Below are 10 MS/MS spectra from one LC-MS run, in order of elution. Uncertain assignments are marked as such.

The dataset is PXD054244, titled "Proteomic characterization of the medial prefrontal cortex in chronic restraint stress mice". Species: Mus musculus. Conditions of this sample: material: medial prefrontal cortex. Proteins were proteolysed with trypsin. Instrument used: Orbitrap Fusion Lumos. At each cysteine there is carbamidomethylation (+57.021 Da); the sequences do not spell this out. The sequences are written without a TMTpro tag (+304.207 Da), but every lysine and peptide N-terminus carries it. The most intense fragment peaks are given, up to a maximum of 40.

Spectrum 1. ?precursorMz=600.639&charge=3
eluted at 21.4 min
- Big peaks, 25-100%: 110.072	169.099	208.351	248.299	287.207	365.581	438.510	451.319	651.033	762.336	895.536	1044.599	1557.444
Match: none found

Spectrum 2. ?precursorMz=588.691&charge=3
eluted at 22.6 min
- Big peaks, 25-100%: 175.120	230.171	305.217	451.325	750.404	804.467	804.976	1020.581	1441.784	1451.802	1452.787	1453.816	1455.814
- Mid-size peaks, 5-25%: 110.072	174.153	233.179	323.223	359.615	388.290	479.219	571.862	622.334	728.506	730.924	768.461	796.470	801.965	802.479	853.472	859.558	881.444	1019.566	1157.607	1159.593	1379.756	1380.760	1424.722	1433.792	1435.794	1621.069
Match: STEQMKK
Confidence: low
Labelled peaks: intact tag = 305.217 | y1 = 451.325 | y4^2 = 571.862 | b3 = 622.334 | b4 = 750.404 | b5 = 881.444

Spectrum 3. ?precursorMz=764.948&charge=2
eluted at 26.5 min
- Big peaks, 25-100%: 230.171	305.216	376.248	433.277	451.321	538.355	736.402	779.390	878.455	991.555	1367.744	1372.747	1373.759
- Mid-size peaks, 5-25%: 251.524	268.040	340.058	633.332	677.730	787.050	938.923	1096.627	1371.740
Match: QGSSDVISK
Confidence: fairly high
Modified residues: only the fixed ones | Explained intensity: 43% | Bonds covered: 5 of 8
Labelled peaks: intact tag = 305.216 | b1 = 433.277 | y1 = 451.321 | y2 = 538.355 | b5 = 779.390 | b6 = 878.455 | b7 = 991.555 | y8 = 1096.627

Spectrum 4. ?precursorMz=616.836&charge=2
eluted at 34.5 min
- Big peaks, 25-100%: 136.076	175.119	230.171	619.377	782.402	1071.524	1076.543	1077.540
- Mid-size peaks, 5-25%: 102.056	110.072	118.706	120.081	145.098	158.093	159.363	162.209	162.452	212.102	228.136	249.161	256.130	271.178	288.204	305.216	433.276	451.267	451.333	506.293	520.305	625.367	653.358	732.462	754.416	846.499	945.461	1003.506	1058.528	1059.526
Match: SNFEYLR
Confidence: medium
Labelled peaks: E immonium = 102.056 | F immonium = 120.081 | Y immonium = 136.076 | y1-NH3 = 158.093 | y1 = 175.119 | y2-NH3 = 271.178 | y2 = 288.204 | intact tag = 305.216 | y3 = 451.267 | b2 = 506.293 | a3 = 625.367 | b3 = 653.358 | b4 = 782.402 | b5 = 945.461

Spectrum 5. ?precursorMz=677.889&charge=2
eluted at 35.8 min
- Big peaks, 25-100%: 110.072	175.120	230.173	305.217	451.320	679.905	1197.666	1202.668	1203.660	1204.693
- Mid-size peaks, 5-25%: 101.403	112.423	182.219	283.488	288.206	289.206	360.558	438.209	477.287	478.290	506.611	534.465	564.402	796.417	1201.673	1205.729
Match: unidentified

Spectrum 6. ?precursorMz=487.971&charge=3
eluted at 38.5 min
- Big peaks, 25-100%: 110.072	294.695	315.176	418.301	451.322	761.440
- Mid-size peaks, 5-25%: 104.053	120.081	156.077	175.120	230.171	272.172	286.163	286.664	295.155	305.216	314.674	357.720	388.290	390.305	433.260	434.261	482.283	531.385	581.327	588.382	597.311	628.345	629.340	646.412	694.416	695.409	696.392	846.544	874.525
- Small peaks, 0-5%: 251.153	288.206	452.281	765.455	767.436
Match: ILDDLHK
Confidence: fairly high
Modified residues: only the fixed ones | Explained intensity: 58% | Bonds covered: 6 of 6
Labelled peaks: H immonium = 110.072 | int. LH = 251.153 | y2^2 = 294.695 | intact tag = 305.216 | a1 = 390.305 | b1 = 418.301 | y1 = 451.322 | b2 = 531.385 | y2 = 588.382 | b3 = 646.412 | b4 = 761.440 | b5 = 874.525
Likely co-fragmented peptide: FELAVDAVHR, charge 3, m/z 487.61; its peaks: y1 = 175.120 | y4 = 482.283 | b2 = 581.327 | y5 = 597.311 | b3 = 694.416 | b4 = 765.455

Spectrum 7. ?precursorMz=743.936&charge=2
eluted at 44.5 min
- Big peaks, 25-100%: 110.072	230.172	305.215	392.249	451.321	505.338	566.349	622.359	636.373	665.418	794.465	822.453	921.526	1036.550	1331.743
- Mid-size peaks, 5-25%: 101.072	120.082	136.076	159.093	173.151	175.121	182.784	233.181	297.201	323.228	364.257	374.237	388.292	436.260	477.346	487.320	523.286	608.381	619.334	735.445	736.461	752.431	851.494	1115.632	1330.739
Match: MSLWVDK
Confidence: low
Alternatives: MTVVWDK (very low); MSVIWDK (very low)
More than one peptide fits the precursor and some of the fragments.
Labelled peaks, assuming the first: W immonium = 159.093 | intact tag = 305.215 | b1 = 436.260 | y1 = 451.321 | b2 = 523.286 | y2 = 566.349 | a3 = 608.381 | b3 = 636.373 | y3 = 665.418 | b4 = 822.453 | y4 = 851.494 | b5 = 921.526 | b6 = 1036.550

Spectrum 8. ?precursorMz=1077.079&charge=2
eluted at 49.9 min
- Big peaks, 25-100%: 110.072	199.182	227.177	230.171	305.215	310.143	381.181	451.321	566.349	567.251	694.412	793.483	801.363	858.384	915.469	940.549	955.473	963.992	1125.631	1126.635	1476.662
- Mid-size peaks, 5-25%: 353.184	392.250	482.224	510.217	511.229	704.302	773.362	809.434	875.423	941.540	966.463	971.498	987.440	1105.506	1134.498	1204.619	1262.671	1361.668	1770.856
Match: not identified

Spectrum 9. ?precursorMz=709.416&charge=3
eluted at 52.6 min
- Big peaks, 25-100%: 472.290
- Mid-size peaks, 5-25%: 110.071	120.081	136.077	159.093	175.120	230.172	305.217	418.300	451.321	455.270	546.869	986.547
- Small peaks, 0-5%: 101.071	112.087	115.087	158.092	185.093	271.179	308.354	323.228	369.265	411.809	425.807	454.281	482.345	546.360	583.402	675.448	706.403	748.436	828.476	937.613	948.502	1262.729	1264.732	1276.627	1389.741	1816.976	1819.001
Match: KLLEWFNDPSLR
Confidence: fairly high
Modified residues: only the fixed ones | Explained intensity: 62% | Bonds covered: 6 of 11
Labelled peaks: R-NH3 immonium = 112.087 | F immonium = 120.081 | y1-NH3 = 158.092 | W immonium = 159.093 | y1 = 175.120 | int. PS = 185.093 | y2-NH3 = 271.179 | intact tag = 305.217 | b1^2 = 369.265 | b2^2 = 425.807 | y4-H2O = 454.281 | y4-NH3 = 455.270 | y4 = 472.290 | b3^2 = 482.345 | b4^2 = 546.869 | y10 = 1276.627 | y11 = 1389.741

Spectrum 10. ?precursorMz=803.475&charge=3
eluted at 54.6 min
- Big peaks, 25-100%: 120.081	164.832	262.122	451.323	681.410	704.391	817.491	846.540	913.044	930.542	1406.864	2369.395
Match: none found